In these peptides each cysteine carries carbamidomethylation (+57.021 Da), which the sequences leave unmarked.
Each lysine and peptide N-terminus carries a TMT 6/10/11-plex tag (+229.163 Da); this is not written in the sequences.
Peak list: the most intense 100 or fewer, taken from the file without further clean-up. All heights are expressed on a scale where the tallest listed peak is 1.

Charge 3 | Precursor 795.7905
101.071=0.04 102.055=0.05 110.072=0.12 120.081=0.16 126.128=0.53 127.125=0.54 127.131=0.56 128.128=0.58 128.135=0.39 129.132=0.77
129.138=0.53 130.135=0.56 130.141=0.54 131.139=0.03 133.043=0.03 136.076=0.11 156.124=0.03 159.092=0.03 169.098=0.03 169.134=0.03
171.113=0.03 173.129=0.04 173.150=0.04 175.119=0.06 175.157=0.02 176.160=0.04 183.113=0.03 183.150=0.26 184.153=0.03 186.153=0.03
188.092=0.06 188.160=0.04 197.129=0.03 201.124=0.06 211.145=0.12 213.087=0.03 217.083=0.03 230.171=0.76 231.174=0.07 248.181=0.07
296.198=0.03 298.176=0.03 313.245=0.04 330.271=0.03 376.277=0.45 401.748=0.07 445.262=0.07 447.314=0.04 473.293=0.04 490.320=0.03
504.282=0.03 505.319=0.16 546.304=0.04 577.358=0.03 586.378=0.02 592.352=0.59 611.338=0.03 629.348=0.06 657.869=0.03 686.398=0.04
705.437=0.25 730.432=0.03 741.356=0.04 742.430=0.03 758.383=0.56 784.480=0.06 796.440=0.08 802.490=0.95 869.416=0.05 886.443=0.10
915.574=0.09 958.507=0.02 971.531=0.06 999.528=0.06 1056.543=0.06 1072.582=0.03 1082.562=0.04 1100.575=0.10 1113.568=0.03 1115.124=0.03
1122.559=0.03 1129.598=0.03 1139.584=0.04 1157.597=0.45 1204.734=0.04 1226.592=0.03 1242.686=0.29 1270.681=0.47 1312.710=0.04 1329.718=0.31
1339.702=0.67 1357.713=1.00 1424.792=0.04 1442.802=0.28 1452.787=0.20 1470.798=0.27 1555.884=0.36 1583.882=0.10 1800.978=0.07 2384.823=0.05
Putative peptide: CRPDQLTGLSLLPLSEK, high
Modifications: only the fixed ones; Formula: C99[13C]8H183N25[15N]2O31S; Calculated mass: 2384.3503 Da; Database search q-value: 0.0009; From protein: Plectin (PLEC, Q15149); Position in protein: 3336-3352; Species: Homo sapiens
Peak labels: b10 1357.713 | y5 802.490 | tag reporter 129.132 | intact tag 230.171 | b10-H2O 1339.702 | y3 592.352 | tag reporter 128.128 | b4 758.383 | tag reporter 130.135 | tag reporter 127.131 | tag reporter 127.125 | tag reporter 130.141 | tag reporter 129.138 | tag reporter 126.128 | b9 1270.681 | b8 1157.597 | y1 376.277 | tag reporter 128.135 | a12 1555.884 | a10 1329.718 | a9 1242.686 | a11 1442.802 | b11 1470.798 | internal LP-CO 183.150 | y4 705.437 | b11-H2O 1452.787 | y2 505.319 | internal LP 211.145 | b7 1100.575 | b12 1583.882 | b5 886.443 | y6 915.574 | intact tag iso1 231.174 | y5++ 401.748 | internal LS 201.124 | a6 971.531 | y5-H2O 784.480 | b6 999.528 | b5-NH3 869.416 | immonium E 102.055 | internal LS-CO 173.129 | immonium Q 101.071 | b8-H2O 1139.584 | b7-H2O 1082.562 | b2 546.304 | b4-NH3 741.356 | internal PLS 298.176 | a7 1072.582 | a8 1129.598 | tag reporter 131.139 | internal SE 217.083 | immonium C(cam) 133.043 | internal LS-H2O 183.113 | internal GL 171.113 | internal PD 213.087 | internal LP-CO iso1 184.153

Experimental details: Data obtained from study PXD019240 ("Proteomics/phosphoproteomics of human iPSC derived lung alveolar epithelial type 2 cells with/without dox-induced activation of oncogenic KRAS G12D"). The sample derives from Homo sapiens. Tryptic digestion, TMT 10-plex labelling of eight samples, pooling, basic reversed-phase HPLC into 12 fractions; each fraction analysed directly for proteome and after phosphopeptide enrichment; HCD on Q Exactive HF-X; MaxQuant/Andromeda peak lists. Sample details: strain: iPSC line with NKX2-1 GFP and SFTPC tdTomato reporters; material: iPSC-derived alveolar epithelial type 2 cells; genotype: doxycycline-inducible KRAS G12D in AAVS1; extract: whole proteome; tmt mix: doxycycline vs vehicle. Protease for the digest: trypsin. Data were collected on Q Exactive HF-X. Peaks come from MaxQuant's processed lists, in which most multiply charged fragments are given as 1+.